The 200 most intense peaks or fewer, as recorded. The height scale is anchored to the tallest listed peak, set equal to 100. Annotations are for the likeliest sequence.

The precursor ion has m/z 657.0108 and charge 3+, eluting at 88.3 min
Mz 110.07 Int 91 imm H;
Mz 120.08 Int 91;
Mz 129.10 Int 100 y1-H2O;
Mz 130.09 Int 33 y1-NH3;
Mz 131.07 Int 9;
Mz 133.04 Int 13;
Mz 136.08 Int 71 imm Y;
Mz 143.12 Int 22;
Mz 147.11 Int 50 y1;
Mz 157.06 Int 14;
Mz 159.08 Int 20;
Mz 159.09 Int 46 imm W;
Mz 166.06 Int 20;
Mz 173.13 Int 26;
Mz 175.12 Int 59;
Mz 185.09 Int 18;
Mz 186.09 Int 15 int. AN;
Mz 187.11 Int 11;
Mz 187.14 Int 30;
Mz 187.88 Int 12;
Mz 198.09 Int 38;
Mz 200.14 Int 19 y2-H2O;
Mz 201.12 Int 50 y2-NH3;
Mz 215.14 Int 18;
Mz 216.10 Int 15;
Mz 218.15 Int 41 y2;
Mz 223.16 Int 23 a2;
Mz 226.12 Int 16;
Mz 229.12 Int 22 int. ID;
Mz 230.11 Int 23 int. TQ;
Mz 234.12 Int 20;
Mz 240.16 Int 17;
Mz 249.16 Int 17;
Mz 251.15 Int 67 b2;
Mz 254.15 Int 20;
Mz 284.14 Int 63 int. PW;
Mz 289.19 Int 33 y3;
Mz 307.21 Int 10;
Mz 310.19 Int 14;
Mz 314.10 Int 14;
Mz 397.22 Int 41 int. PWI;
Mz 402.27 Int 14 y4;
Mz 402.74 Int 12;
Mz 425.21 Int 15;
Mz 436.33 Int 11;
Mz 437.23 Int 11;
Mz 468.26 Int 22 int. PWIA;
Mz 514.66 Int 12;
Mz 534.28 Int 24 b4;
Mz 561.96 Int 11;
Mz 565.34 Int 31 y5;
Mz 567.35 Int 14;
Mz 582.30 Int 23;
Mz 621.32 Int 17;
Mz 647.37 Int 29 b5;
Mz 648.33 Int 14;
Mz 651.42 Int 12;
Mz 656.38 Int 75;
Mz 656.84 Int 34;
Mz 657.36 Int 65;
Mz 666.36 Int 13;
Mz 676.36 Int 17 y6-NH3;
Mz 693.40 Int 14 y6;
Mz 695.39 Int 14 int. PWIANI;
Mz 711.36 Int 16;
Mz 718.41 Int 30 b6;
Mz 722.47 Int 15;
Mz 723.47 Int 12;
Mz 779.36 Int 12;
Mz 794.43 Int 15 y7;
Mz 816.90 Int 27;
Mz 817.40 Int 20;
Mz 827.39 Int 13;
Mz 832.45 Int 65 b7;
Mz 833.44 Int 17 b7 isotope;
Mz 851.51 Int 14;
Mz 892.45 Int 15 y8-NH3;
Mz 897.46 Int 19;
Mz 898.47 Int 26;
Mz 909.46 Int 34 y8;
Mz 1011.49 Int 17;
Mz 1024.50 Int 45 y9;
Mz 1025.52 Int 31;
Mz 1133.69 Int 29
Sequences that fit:
1) LHPWIANIDDTQYLAAK	near certain
Mods: none
Share of listed intensity explained: 51%
Bond coverage: 14 of 16
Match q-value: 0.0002
Protein: Beta-Ala-His dipeptidase (CNDP1, Q96KN2)
Location: 415-431
Species: Homo sapiens
Observed mass: 1968.011 Da
Cleavage: one end was not made by the enzyme

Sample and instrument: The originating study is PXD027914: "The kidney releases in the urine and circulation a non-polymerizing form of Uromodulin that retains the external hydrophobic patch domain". This sample is of Homo sapiens origin. The sample: material: urine; method: Orbitrap Exploris 480, FAIMS 3 compensation voltages, 180 min gradient. Digestion: trypsin. Fragmentation type: HCD.